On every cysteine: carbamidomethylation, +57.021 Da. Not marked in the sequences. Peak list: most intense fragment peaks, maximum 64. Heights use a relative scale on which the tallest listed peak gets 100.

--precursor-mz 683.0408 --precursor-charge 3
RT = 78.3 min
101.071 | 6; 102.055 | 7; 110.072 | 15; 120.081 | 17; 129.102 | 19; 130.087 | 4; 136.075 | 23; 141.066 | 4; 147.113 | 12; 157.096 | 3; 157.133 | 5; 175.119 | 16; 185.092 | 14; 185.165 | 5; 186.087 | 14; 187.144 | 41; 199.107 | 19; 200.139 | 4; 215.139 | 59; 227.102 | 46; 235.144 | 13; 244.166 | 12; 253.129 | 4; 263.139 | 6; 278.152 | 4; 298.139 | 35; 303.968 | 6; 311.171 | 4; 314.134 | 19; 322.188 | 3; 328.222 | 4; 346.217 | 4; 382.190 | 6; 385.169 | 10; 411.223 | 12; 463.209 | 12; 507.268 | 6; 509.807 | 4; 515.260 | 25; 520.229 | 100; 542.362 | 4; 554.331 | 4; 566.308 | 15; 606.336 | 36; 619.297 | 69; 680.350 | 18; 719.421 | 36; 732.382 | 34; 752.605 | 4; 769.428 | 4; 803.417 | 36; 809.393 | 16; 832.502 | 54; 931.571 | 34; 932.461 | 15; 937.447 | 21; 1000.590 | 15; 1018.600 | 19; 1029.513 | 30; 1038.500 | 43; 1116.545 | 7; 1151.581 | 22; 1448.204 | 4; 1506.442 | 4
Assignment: AAQVHVLIVSPEALVGCGAR
Chance of being right: 99%
Mods: only the fixed ones; Molecular formula: C89H151N27O26S; Calculated mass: 2046.1044 Da; Backbone bonds with an ion: 13 of 19; Species: Mus musculus; Measured neutral mass: 2046.101 Da; Order not fixed by the main ion series: A1-H5, C17-A19
Fragment annotation: y1 +R 175.119, y4 +CGA 463.209, y5 +G 520.229, y6 +V 619.297, y7 +L 732.382, y8 +A 803.417, y9 +E 932.461, y10 +P 1029.513, y10 2+ 515.260, y11 +S 1116.545, b5 507.268, b6 +V 606.336, b7 +L 719.421, b8 +I 832.502, b9 +V 931.571, b10 +S 1018.600, b10 2+ 509.807, b3-H2O 253.129, b10-H2O 1000.590, int(VG-CO) 129.102, int(VG) 157.096, int(SP) 185.092, int(PE-CO) 199.107, int(PE) 227.102, int(PEA) 298.139, int(SPE) 314.134, int(SPEA) 385.169, int(PEAL) 411.223, imm Q 101.071, imm E 102.055, imm H 110.072
Probably mixed in: TLLTQENPFFR [z=2] - b2 215.139, y2 322.188, b3 328.222, y4 566.308, y5 680.350, y6 809.393, y7 937.447, y8 1038.500, y9 1151.581

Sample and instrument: The sample was sourced from Mus musculus. Sample conditions: strain: mHippoE-2; material: hippocampal cell line lysate; extract: RNA pulldown, streptavidin-agarose, biotin elution. The enzyme used for digestion was trypsin. Acquisition instrument: Q Exactive HF.